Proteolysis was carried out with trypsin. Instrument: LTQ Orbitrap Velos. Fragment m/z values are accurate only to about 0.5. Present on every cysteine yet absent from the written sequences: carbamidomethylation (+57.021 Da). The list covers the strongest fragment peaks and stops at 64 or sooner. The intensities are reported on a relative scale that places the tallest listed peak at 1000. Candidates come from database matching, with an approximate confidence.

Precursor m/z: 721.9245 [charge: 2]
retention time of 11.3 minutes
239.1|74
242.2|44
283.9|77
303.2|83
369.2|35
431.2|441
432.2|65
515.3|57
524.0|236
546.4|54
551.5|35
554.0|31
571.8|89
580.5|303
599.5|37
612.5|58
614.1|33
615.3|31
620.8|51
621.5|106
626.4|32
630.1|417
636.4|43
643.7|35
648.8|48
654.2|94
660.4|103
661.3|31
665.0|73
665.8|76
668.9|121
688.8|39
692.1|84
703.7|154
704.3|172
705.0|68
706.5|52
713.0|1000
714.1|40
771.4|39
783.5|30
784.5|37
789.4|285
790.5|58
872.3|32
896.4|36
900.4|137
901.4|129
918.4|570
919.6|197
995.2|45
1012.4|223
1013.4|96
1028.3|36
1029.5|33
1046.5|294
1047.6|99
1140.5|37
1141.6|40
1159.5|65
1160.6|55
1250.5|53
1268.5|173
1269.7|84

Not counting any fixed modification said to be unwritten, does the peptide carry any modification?
Modifications to report: none.

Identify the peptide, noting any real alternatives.
LAVLKEENDKKR
How sure: 0.99

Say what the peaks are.
713.0,p-H2O²⁺
918.4,y7
431.2,y3
630.1,y10²⁺
580.5,y9²⁺
1046.5,y8
789.4,y6
524.0,y8²⁺
1012.4,b9
919.6,y7+i
1268.5,b11
900.4,y7-H2O
660.4,y5
1047.6,y8+i
1013.4,b9+i
654.2,b6
1269.7,b11+i
303.2,y2
432.2,y3+i
790.5,y6+i
546.4,y4
636.4,b6-H2O
1141.6,y9-H2O
771.4,y6-H2O
1140.5,b10
369.2,a4
626.4,a6
661.3,y5+i
783.5,b7

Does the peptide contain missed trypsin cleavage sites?
3, located after K5, K10 and K11.

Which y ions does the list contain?
y2, y3, y4, y5, y6, y7, y8, y9 and y10.